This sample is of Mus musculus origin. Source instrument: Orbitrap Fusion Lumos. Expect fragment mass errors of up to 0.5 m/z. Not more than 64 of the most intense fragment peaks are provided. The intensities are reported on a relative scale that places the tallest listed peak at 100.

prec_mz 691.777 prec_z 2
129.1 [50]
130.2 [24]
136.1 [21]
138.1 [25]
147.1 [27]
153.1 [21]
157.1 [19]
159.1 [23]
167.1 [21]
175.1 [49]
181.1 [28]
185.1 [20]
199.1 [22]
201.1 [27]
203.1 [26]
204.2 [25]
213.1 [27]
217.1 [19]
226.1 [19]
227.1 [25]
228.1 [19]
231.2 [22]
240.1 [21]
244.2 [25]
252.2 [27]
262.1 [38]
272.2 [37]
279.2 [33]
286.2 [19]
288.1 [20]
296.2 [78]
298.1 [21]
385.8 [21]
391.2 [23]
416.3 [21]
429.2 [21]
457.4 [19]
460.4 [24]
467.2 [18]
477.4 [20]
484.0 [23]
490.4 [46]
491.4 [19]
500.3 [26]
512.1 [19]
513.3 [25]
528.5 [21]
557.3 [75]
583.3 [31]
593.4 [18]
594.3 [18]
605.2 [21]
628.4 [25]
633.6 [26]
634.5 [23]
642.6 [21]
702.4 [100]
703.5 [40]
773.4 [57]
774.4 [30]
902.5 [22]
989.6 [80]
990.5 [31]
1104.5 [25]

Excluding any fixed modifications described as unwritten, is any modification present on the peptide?
Yes; phosphorylation on T1.

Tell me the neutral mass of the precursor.
That works out to 1381.539 Da: (m/z − 1.00728) × 2.

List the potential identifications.
T(+79.97)PDSEAPDVESR
Estimated confidence: 0.99

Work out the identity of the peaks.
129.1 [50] [n/a]
130.2 [24] [n/a]
136.1 [21] [n/a]
138.1 [25] [n/a]
147.1 [27] [n/a]
153.1 [21] [n/a]
157.1 [19] [y1-H2O]
159.1 [23] [n/a]
167.1 [21] [n/a]
175.1 [49] [y1]
181.1 [28] [b2-H3PO4]
185.1 [20] [n/a]
199.1 [22] [n/a]
201.1 [27] [n/a]
203.1 [26] [n/a]
204.2 [25] [n/a]
213.1 [27] [n/a]
217.1 [19] [n/a]
226.1 [19] [n/a]
227.1 [25] [n/a]
228.1 [19] [n/a]
231.2 [22] [n/a]
240.1 [21] [n/a]
244.2 [25] [y2-H2O]
252.2 [27] [n/a]
262.1 [38] [y2]
272.2 [37] [n/a]
279.2 [33] [b2]
286.2 [19] [n/a]
288.1 [20] [n/a]
296.2 [78] [b3-H3PO4]
298.1 [21] [n/a]
385.8 [21] [n/a]
391.2 [23] [y3]
416.3 [21] [n/a]
429.2 [21] [n/a]
457.4 [19] [n/a]
460.4 [24] [n/a]
467.2 [18] [n/a]
477.4 [20] [n/a]
484.0 [23] [n/a]
490.4 [46] [y4]
491.4 [19] [y4 13C]
500.3 [26] [n/a]
512.1 [19] [n/a]
513.3 [25] [n/a]
528.5 [21] [n/a]
557.3 [75] [n/a]
583.3 [31] [b6-H3PO4]
593.4 [18] [n/a]
594.3 [18] [n/a]
605.2 [21] [y5]
628.4 [25] [n/a]
633.6 [26] [n/a]
634.5 [23] [n/a]
642.6 [21] [n/a]
702.4 [100] [y6]
703.5 [40] [y6 13C]
773.4 [57] [y7]
774.4 [30] [y7 13C]
902.5 [22] [y8]
989.6 [80] [y9]
990.5 [31] [y9 13C]
1104.5 [25] [y10]

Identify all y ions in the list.
y1, y2, y3, y4, y5, y6, y7, y8, y9 and y10.